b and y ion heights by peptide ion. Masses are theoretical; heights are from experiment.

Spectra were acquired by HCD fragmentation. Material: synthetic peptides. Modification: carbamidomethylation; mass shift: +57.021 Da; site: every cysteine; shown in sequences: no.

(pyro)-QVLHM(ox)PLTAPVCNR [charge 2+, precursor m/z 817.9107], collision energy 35
175.119 5 y1
289.162 2 y2
449.193 3 y3
461.251 79 b4
514.271 1 y9²⁺
544.284 15 b10²⁺
608.286 18 b5
645.314 17 y5
656.318 2 y11²⁺
716.351 12 y6
817.398 31 y7
818.423 16 b7
930.483 4 y8
1027.535 100 y9
1174.571 5 y10

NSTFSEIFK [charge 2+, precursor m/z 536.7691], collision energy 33
147.113 31 y1
202.082 37 b2
294.181 70 y2
303.130 3 b3
385.708 6 y6²⁺
407.265 28 y3
536.308 18 y4
623.340 85 y5
770.408 100 y6
871.456 68 y7
958.488 16 y8

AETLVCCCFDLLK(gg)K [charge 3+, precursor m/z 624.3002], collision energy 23
147.113 4 y1
201.087 28 b2
302.135 11 b3
365.727 1 y5²⁺
389.251 7 y2
415.219 5 b4
439.261 2 y6²⁺
502.335 8 y3
514.287 5 b5
519.276 1 y7²⁺
599.291 9 y8²⁺
615.419 7 y4
674.318 1 b6
679.307 40 y9²⁺
728.841 46 y10²⁺
730.446 13 y5
785.383 23 y11²⁺
835.907 100 y12²⁺
877.514 7 y6
900.428 4 y13²⁺
1037.545 4 y7
1197.575 4 y8
1256.474 1 b10
1357.606 3 y9
1456.675 1 y10

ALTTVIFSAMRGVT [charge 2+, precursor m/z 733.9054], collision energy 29
120.066 8 y1
185.128 17 b2
286.176 9 b3
387.224 10 b4
432.257 6 y4
486.292 18 b5
563.297 6 y5
599.376 8 b6
634.334 12 y6
721.366 37 y7
868.435 70 y8
981.519 100 y9
1080.587 17 y10
1181.635 14 y11
1282.682 10 y12

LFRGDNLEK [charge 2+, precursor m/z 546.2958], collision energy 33
147.113 100 y1
261.160 4 b2
276.155 35 y2
352.180 10 b6²⁺
389.239 7 y3
408.722 6 b7²⁺
416.220 2 y7²⁺
417.261 8 b3
473.243 4 b8²⁺
489.754 6 y8²⁺
503.282 17 y4
589.309 40 b5
675.331 7 y6
703.352 75 b6
816.436 53 b7
831.432 3 y7
945.479 70 b8
978.500 2 y8

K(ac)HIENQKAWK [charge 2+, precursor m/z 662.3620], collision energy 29
147.113 16 y1
308.172 100 b2
333.192 33 y2
404.229 22 y3
421.256 26 b3
452.238 3 y7²⁺
460.751 3 b7²⁺
496.270 24 b8²⁺
532.324 8 y4
550.298 12 b4
577.309 50 y9²⁺
589.309 26 b9²⁺
664.341 8 b5
774.426 12 y6
792.400 16 b6
903.468 33 y7
920.495 17 b7
991.532 20 b8
1016.552 62 y8
1153.611 6 y9
1177.611 11 b9

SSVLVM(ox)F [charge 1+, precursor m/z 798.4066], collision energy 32
166.086 34 y1
274.140 96 b3
313.122 100 y2
387.224 87 b4
412.190 38 y3
486.292 18 b5
633.328 6 b6